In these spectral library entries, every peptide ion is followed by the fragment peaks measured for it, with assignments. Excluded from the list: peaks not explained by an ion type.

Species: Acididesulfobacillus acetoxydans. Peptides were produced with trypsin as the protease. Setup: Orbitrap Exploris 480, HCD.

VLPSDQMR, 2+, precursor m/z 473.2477
101.07 27 "Imm-Q"
157.10 4 "int. PS-CO"
175.12 20 "y1"
185.09 4 "int. PS"
185.17 42 "a2"
213.16 14 "b2"
367.17 88 "y6++"
434.22 12 "y3"
549.25 13 "y4"
636.28 49 "y5"
733.33 100 "y6"
Chance of being right: 99%

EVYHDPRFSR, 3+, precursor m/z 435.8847
102.06 2 "a1"
110.07 8 "Imm-H"
112.09 2 "Imm-R-NH3"
136.08 4 "Imm-Y"
158.09 2 "y1-NH3"
175.12 9 "y1"
201.12 8 "a2"
253.09 10 "int. HD"
301.13 4 "int. YH"
323.18 14 "y5-NH3++"
331.69 100 "y5++"
409.22 3 "y3"
416.16 10 "int. YHD"
457.74 3 "y7++"
511.24 2 "b4-H2O"
539.27 8 "y8++"
548.30 2 "y4-NH3"
626.26 10 "b5-H2O"
644.27 7 "b5"
Chance of being right: 99%